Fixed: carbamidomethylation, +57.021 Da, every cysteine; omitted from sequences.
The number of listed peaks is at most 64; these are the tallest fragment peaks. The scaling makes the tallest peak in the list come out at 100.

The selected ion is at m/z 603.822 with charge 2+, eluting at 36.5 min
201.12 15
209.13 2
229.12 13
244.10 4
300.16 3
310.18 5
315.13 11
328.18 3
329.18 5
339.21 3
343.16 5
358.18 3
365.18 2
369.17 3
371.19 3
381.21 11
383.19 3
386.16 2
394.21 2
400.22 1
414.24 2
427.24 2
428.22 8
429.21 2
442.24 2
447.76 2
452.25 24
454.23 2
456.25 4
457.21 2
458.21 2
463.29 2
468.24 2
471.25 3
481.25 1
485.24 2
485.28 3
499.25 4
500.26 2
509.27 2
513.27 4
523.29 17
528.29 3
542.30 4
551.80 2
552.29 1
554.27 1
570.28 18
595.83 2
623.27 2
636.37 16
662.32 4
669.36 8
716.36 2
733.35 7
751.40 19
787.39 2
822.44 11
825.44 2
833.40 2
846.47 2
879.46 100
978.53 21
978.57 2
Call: DLVGADIAAAYK
Probability correct: 99%
Modified residues: none | Elemental formula: C54H87N13O18 | Calculated mass: 1205.6292 Da | Source protein: Polyribonucleotide nucleotidyltransferase (pnp, B8GWZ0) | Residues whose order the peaks leave open: D1-L2, Y11-K12
Assigned peaks: 201.12 = a2, 229.12 = b2, 244.10 = internal-GAD, 300.16 = internal-ADI, 310.18 = y2, 328.18 = b3, 343.16 = internal-VGAD, 371.19 = internal-ADIA, 381.21 = y3, 452.25 = y4, 456.25 = b5, 481.25 = y10-NH3 2+, 523.29 = y5, 636.37 = y6, 751.40 = y7, 822.44 = y8, 879.46 = y9, 978.53 = y10

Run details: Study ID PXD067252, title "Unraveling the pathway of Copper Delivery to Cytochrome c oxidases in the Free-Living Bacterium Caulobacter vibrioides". Species: Caulobacter vibrioides NA1000. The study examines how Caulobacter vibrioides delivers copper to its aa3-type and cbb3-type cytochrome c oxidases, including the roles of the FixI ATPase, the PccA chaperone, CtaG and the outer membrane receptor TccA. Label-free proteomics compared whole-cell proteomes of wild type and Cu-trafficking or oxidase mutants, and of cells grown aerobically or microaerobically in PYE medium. Experimental condition: strain: NA1000; material: whole cells. The protease used was trypsin. Mass spectrometer: timsTOF Pro.